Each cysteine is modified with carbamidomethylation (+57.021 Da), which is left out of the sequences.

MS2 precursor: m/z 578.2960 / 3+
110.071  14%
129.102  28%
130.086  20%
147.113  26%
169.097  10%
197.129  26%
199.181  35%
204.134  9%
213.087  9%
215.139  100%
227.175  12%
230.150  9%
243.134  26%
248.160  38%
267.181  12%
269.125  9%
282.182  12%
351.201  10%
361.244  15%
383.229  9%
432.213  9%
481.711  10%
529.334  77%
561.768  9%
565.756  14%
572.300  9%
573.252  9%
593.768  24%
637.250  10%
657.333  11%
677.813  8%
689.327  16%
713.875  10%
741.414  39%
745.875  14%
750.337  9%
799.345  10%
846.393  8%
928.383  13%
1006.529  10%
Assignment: ELLSM[+15.9949]HHQPDPALTK [near certain]
Mods: oxidation on M5; Monoisotopic mass: 1731.8614 Da; Precursor mass error: +2.7 ppm; Matched intensity: 79%; Backbone bonds with an ion: 9 of 14; Protein match: Ubiquitin carboxyl-terminal hydrolase 24 (USP24, Q9UPU5); Location: 1658-1672; Neutral mass: 1731.866 Da; Order taken from the database: E1-L2, S4-M5, H7-Q8, P9-D10, P11-A12
Fragment matches: imm. H 110.07; y1-H2O 129.10; y1-NH3 130.09; y1 147.11; PA internal 169.10; LL-CO internal 199.18; PD internal 213.09; a2 215.14; LL internal 227.18; y2-H2O 230.15; b2 243.13; y2 248.16; PAL internal 282.18; y3 361.24; PALT internal 383.23; y5 529.33; y10^2 572.30; b10-H2O^2 593.77; y12-CH4SO^2 657.33; b12-H2O^2 677.81; y12^2 689.33; y13-CH4SO^2 713.88; y7 741.41; y13^2 745.88; b7-H2O 846.39; y9 1006.53

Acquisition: Source species: Homo sapiens. Sample conditions: clinical group: histologically normal; time: adult; material: B cells; extract: basic reversed-phase peptide fractionation; method: basic reversed-phase fractionation, LTQ Orbitrap Elite; fraction: 07. Proteins were digested with trypsin. Fragmentation type: HCD.